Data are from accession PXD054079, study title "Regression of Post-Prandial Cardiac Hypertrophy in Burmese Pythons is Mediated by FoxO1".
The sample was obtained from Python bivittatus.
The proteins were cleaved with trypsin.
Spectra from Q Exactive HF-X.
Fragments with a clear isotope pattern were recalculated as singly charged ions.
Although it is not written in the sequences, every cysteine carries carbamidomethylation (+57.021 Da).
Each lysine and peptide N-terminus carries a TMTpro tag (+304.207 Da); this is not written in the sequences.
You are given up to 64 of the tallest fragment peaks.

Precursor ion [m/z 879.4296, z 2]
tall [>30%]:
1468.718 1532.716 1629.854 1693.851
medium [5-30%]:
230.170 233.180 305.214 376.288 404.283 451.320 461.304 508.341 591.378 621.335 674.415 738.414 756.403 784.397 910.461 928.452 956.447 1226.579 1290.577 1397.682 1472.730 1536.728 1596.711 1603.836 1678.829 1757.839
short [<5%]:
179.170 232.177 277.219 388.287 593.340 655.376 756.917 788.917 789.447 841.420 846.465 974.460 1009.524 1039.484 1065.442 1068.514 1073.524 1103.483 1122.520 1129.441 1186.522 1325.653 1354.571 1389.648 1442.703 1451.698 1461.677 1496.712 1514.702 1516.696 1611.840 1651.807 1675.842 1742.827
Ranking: {"VGCYGDM(ox)M(ox)GK": 0.99}
Molecular formula: C61[13C]14H122N14[15N]4O23S3 | Monoisotopic mass: 1756.8443 Da | Intensity explained: 28% | Backbone bonds with an ion: 9 of 9 | Protein: Versican core protein (LOC103057662, A0A9F5IU45) | Position in protein: 213-222 | Organism: Python bivittatus | Neutral mass: 1756.845 Da | Residues the ladder does not order: none
Interpreted peaks: 305.214 -> tag ion, 376.288 -> a1, 404.283 -> b1, 451.320 -> y1, 461.304 -> b2, 508.341 -> y2, 591.378 -> y3-CH4SO, 593.340 -> a3, 621.335 -> b3, 655.376 -> y3, 738.414 -> y4-CH4SO, 756.403 -> a4, 784.397 -> b4, 841.420 -> b5, 910.461 -> y6-CH4SO, 928.452 -> a6, 956.447 -> b6, 974.460 -> y6, 1039.484 -> b7-CH4SO, 1073.524 -> y7-CH4SO, 1103.483 -> b7, 1186.522 -> b8-CH4SO, 1290.577 -> y9-CH4SO, 1354.571 -> y9